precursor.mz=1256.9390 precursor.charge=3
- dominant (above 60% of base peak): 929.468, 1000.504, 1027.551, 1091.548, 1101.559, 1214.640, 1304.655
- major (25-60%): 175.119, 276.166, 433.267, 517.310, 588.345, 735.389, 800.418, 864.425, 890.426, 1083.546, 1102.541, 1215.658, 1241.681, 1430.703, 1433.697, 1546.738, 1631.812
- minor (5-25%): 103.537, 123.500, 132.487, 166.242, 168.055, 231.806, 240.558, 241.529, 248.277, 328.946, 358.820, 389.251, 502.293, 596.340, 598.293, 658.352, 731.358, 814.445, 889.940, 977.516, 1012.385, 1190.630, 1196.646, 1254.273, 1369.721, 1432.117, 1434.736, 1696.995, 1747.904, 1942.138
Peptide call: (+304.21)-GASFFDATLTDSNFENSNLENVNLEM(+15.99)AQLTR
Reliability: 0.99
Modified residues: an iTRAQ 8-plex tag on the N-terminus and oxidation on M26
Molecular formula: C154[13C]7H250N43[15N]O58S
Calculated mass: 3767.7892 Da
Precursor error: +1.6 ppm
Matched intensity: 66%
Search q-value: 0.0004
Source protein: Pentapeptide repeat-containing protein (PTTT1_LOCUS51470, A0A8J9XCS5)
Location: 33-63
Residues the ladder does not order: G1-A2, S3-F5, T10-D11, S12-N13, F14-L19
Fragment ions:
929.468 b6
1000.504 b7
1091.548 y9
1027.551 y9-CH4SO
1101.559 b8
1214.640 b9
1304.655 y11
1433.697 y12
1083.546 b8-H2O
433.267 b2
735.389 y6
1430.703 b11
175.119 y1
1631.812 b13
276.166 y2
588.345 y5
864.425 y7
517.310 y4
389.251 y3
814.445 b5
1190.630 y10
1196.646 b9-H2O
502.293 b3-H2O
977.516 y8

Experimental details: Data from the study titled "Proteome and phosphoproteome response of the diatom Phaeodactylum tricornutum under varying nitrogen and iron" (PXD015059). Organism(s): Phaeodactylum tricornutum. Recorded for this sample: material: cells. Protease used: trypsin. Data were collected on LTQ Orbitrap Velos.